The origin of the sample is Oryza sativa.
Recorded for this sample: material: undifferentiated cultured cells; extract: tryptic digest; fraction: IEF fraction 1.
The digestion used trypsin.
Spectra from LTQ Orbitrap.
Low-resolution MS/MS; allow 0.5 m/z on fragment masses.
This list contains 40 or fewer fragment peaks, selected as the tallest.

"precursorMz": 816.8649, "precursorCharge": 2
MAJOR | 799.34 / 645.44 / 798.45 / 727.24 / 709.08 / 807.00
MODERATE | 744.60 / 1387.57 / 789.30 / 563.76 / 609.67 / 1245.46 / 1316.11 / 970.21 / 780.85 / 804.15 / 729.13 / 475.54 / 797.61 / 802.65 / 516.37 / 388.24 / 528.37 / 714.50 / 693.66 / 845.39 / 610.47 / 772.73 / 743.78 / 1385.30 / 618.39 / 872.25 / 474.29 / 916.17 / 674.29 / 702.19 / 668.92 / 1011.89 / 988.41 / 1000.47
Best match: GGWENDETVEQAAAR, high
Mods: none | Molecular formula: C67H101N21O27 | Mass error: -1.4 ppm | Share of listed intensity explained: 24% | Measured neutral mass: 1631.715 Da | Residues the ladder does not order: G1-E7, A14-R15
Fragment annotation:
m/z 388.24: y4
m/z 516.37: y5
m/z 645.44: y6
m/z 744.60: y7
m/z 845.39: y8
m/z 872.25: b8-NH3
m/z 988.41: b9
m/z 1245.46: b11
m/z 1387.57: b13